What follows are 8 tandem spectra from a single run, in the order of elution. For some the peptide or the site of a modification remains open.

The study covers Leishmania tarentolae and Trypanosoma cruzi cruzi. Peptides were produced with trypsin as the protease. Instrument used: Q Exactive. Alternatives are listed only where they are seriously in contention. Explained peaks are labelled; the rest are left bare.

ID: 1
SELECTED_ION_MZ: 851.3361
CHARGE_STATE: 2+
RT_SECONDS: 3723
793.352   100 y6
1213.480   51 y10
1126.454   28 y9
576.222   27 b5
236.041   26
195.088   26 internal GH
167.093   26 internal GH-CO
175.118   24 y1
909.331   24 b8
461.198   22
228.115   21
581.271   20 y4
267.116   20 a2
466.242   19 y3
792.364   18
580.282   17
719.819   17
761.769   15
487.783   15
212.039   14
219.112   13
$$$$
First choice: YMGHSMSDPDN(+0.98)QYR (probable)
Calculated monoisotopic mass: 1700.6559 Da

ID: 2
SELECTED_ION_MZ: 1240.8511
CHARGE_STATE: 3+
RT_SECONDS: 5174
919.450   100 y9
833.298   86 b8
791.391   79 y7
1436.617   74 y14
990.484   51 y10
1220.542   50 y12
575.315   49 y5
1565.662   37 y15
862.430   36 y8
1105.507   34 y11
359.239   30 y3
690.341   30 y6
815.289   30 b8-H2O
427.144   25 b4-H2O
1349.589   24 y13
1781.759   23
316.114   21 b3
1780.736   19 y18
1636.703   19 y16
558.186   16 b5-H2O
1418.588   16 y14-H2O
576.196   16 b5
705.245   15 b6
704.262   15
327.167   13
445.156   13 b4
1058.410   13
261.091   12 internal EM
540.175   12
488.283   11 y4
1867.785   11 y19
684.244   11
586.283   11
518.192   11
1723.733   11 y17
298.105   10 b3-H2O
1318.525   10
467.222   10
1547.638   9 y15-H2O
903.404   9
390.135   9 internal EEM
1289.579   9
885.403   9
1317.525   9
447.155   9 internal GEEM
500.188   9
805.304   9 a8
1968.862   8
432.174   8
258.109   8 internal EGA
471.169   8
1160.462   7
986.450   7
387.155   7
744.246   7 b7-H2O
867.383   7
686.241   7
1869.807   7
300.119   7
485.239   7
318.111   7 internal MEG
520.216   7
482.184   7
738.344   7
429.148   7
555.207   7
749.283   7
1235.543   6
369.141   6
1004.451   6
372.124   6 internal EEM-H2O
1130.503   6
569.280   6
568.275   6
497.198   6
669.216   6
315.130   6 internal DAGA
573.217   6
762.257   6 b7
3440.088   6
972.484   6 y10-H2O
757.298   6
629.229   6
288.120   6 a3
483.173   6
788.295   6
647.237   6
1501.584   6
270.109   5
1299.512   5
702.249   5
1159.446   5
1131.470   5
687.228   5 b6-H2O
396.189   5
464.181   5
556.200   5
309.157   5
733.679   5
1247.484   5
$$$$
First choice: EGEEMEGAP(+15.99)QTSATTSETSGSAESEDDAGATDSEIAR selected as M+1 (probable)
Calculated monoisotopic mass: 3718.5032 Da

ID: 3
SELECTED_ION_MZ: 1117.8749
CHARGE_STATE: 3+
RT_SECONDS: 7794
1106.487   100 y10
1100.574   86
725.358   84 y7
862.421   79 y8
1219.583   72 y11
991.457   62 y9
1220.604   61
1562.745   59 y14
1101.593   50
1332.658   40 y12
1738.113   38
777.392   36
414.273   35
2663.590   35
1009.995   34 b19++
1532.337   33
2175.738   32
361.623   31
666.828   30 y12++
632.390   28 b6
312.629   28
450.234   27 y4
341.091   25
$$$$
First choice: LKGPHVTAGYYN(+0.98)NAGLMTELIDEHGFASTSR selected as M+1 (uncertain); else LKGPHVTAGYYNN(+0.98)AGLMTELIDEHGFASTSR selected as M+1 (uncertain)

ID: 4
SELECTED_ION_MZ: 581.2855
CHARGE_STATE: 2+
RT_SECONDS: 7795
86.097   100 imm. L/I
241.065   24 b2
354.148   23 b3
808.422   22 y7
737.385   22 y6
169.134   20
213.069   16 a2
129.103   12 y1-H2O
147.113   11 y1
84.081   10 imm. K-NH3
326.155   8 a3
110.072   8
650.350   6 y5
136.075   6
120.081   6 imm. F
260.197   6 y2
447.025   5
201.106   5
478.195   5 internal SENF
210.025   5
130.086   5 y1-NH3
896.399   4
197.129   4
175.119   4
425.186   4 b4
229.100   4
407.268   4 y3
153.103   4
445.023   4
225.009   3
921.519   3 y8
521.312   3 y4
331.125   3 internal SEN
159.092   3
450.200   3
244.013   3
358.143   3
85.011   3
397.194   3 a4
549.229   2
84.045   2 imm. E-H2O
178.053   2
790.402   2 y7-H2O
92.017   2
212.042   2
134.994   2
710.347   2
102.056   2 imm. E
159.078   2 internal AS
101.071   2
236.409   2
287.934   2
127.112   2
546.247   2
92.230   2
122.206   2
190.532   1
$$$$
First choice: C(+39.99)PIASENFLK (favoured)

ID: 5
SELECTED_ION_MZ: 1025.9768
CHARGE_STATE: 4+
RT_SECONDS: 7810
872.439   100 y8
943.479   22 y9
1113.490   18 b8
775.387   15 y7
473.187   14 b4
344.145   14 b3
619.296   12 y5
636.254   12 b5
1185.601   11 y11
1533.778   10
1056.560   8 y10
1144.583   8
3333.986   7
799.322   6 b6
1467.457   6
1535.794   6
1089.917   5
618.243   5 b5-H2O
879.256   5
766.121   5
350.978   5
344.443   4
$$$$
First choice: DVEEYYKWPGSSTGGAESASVYDHTVVELAPGVYSGHR selected as M+1 (probable)
Calculated monoisotopic mass: 4098.8872 Da

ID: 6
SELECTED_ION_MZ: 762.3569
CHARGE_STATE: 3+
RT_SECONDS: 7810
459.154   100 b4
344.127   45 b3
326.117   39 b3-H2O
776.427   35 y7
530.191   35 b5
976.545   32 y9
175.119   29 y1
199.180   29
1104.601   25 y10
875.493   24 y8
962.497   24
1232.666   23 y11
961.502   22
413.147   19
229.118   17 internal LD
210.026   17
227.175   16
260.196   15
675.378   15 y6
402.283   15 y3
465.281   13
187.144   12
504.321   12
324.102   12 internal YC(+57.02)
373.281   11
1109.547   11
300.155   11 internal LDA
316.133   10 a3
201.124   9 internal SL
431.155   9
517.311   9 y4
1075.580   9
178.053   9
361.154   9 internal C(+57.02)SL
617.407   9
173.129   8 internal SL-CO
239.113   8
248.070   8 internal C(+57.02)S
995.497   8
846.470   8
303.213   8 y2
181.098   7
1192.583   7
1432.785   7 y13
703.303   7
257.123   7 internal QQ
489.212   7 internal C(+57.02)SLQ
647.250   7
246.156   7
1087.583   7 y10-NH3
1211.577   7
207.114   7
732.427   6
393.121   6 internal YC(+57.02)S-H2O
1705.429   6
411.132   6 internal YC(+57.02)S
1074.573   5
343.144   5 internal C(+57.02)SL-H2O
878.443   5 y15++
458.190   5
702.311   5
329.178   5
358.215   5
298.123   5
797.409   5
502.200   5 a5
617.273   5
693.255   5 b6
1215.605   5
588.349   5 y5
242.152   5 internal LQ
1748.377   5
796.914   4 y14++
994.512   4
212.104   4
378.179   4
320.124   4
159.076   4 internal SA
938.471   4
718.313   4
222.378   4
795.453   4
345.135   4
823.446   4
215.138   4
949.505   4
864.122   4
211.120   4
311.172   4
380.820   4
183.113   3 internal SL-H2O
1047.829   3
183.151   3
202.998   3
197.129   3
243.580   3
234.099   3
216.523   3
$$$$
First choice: C(+39.99)SLDAYC(+57.02)SLQQTVTSADVKR (favoured)

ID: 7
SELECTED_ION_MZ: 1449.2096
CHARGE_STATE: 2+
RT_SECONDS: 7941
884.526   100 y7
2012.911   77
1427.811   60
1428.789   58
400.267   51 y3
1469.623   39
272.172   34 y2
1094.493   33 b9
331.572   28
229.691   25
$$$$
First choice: TGPFDRQYEMQDFALPDLELEKPR selected as M+2 (uncertain)

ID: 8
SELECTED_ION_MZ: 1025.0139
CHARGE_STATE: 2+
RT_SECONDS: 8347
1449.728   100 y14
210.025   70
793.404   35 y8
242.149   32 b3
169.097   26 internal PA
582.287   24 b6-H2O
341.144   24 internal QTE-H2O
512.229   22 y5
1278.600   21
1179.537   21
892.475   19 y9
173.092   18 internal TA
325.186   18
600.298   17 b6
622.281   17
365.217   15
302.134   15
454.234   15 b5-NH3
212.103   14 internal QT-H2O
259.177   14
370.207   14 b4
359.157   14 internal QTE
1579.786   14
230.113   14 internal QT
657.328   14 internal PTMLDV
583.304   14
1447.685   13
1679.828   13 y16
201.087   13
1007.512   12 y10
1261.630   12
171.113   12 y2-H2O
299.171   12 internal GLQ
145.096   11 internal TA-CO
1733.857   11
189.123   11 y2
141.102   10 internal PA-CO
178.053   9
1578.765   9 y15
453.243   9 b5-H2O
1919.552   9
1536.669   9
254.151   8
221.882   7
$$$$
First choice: AGLQTEPTMLDVPAITAEGI plus a sodium ion in place of a proton (+21.982 Da), site not determined (uncertain)